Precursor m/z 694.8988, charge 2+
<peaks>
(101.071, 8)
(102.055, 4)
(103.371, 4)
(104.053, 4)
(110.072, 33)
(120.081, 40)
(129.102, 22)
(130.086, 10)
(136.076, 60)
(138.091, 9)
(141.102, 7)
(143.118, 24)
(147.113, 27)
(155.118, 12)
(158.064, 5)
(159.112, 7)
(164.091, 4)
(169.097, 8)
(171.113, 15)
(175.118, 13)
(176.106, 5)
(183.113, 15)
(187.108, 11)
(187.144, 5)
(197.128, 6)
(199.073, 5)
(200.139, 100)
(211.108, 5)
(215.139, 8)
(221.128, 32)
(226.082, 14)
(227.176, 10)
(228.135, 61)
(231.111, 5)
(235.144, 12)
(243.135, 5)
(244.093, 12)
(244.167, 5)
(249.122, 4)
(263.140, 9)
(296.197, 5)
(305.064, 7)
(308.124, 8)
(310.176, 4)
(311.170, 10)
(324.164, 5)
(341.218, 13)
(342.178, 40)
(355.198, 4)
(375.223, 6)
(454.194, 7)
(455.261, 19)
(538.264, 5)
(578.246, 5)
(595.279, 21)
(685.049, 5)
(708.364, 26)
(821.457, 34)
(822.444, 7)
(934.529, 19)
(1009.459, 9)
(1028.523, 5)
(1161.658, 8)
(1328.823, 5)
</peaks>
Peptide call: NINLIIIGNNYK [secure]
Molecular formula: C63H105N17O18; Monoisotopic mass: 1387.7823 Da; Precursor error: +0.5 ppm; Matched intensity: 58%; Bond coverage: 9 of 11; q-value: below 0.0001; Protein: HTH-type transcriptional regulator IolR (iolR, P46337); Protein positions: 133-144; Taxon: Bacillus subtilis; Neutral mass: 1387.783 Da; Residues the ladder does not order: N1-I2
Annotated peaks: 129.10 [y1-H2O] | 130.09 [y1-NH3] | 136.08 [immonium Y] | 143.12 [int. IG-CO] | 147.11 [y1] | 171.11 [int. IG] | 200.14 [a2] | 211.11 [b2-NH3] | 227.18 [int. LI] | 228.14 [b2] | 310.18 [y2] | 324.16 [b3-H2O] | 341.22 [int. INL] | 342.18 [b3] | 455.26 [b4] | 538.26 [y4] | 578.25 [y5-NH3] | 595.28 [y5] | 708.36 [y6] | 821.46 [y7] | 934.53 [y8] | 1161.66 [y10]

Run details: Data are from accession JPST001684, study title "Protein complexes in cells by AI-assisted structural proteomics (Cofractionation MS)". In terms of species, the sample is from Bacillus subtilis subsp. subtilis str. 168. Sample conditions: strain: 168. For digestion, trypsin was used. Instrument: Q Exactive.